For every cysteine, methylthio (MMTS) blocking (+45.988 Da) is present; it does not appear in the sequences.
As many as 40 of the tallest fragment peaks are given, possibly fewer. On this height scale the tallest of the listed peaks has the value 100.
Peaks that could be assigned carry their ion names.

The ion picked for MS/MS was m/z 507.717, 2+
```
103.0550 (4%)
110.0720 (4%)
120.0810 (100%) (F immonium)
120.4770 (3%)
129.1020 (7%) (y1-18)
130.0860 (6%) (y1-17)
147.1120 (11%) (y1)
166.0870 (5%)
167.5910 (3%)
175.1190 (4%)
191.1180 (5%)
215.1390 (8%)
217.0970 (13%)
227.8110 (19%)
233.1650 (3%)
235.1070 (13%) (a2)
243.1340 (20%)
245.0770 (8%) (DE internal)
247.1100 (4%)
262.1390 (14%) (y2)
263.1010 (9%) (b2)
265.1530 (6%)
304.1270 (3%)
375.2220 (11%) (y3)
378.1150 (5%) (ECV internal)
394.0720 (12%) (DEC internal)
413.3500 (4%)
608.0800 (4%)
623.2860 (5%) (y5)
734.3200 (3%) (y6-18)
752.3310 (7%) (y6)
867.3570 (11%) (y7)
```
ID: FDECVLDK
Certainty: confident, 99%
Modifications: only the fixed ones; Formula: C43H67N9O15S2; Monoisotopic mass: 1013.4198 Da; Backbone bonds with an ion: 6 of 7; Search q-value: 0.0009; Protein: NADH dehydrogenase [ubiquinone] 1 alpha subcomplex subunit 8 (NDUFA8, P51970); Residues: 107-114; Protein's organism: Homo sapiens; Neutral mass: 1013.419 Da

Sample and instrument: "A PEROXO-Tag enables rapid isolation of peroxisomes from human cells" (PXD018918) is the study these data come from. Species: Homo sapiens. The peptides come from proteins digested with trypsin. The instrument was Q Exactive HF-X.